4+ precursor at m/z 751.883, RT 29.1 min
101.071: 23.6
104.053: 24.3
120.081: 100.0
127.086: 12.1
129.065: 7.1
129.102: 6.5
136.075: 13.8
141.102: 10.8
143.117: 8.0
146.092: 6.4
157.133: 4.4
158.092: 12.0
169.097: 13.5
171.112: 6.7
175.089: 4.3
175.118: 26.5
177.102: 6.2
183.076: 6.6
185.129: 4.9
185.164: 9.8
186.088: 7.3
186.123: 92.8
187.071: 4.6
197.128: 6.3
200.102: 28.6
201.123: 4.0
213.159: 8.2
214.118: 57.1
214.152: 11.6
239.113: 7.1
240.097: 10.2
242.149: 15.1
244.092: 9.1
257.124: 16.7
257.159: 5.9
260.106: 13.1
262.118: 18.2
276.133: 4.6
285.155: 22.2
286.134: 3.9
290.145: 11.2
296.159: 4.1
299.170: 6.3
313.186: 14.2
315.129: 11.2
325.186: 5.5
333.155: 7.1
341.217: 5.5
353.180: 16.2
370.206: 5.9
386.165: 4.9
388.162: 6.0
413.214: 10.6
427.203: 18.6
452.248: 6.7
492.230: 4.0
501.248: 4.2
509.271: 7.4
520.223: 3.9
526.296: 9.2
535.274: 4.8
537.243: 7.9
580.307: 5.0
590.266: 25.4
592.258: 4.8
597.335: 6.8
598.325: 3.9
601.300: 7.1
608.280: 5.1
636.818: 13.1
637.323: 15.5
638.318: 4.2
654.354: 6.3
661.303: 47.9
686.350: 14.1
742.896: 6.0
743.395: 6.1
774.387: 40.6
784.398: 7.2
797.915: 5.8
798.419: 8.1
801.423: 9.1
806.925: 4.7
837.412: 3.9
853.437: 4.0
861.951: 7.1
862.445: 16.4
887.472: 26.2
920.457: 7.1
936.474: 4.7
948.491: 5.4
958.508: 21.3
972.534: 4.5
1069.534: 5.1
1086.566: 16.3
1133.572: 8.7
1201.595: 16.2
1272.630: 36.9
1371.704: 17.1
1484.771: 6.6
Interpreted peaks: y1+ +R at 175.118; y2+ +D at 290.145; y3+ +H at 427.203; y4+ +Y at 590.266; y5+ +A at 661.303; y6+ +L at 774.387; y7+ +L at 887.472; y8+ +A at 958.508; y9+ +Q at 1086.566; y10+ +D at 1201.595; y10++ at 601.300; y11+ +A at 1272.630; y11++ at 636.818; y12+ +V at 1371.704; y12++ at 686.350; y13+ +L at 1484.771; y13++ at 742.896; y14++ +Q at 806.925; y16++ +MQ at 936.474; b2+ +NV at 214.118; b3+ +A at 285.155; b4+ +Q at 413.214; b5+ +L at 526.296; b6+ +A at 597.335; b7+ +G at 654.354; b8+ +F at 801.423; b9+ +F at 948.491; b11+ +NA at 1133.572; y1-NH3+ at 158.092; y9-NH3+ at 1069.534; y9-NH3++ at 535.274; y14-H2O++ at 797.915; y15-H2O++ at 861.951; y15-NH3++ at 862.445; b5-NH3+ at 509.271; b6-NH3+ at 580.307; b7-NH3+ at 637.323; a2+ at 186.123; a3+ at 257.159; int(AG) at 129.065; int(VA-CO) at 143.117; int(LA-CO) at 157.133; int(VA) at 171.112; int(LA) at 185.129; int(LV-CO) at 185.164; int(NA) at 186.088; int(AD) at 187.071; int(AQ) at 200.102; int(LV) at 213.159; int(QL) at 242.149; int(DQ) at 244.092; int(QQ) at 257.124; int(MQ) at 260.106; int(FN) at 262.118; int(AGF) at 276.133; int(VAQ) at 299.170; int(AQL) at 313.186; int(ADQ) at 315.129; int(FNA) at 333.155; int(QLV) at 341.217; int(QQL) at 370.206; int(ADQA) at 386.165; int(MQQ) at 388.162; int(MQQL) at 501.248; immonium Q at 101.071; immonium M at 104.053; immonium F at 120.081; immonium Y at 136.075; y13++ iso1 at 743.395; y14-H2O++ iso1 at 798.419
Proposed peptides:
  NVAQLAGFFNAMQQLVADQALLAYHDR | confident, 99%
Modifications: none
Matched intensity: 84%
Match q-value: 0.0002
Order taken from the database: N1-V2, N10-A11, M12-Q13

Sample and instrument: Digestion protease: trypsin. The measurements used Q Exactive HF as the mass spectrometer and HCD for fragmentation.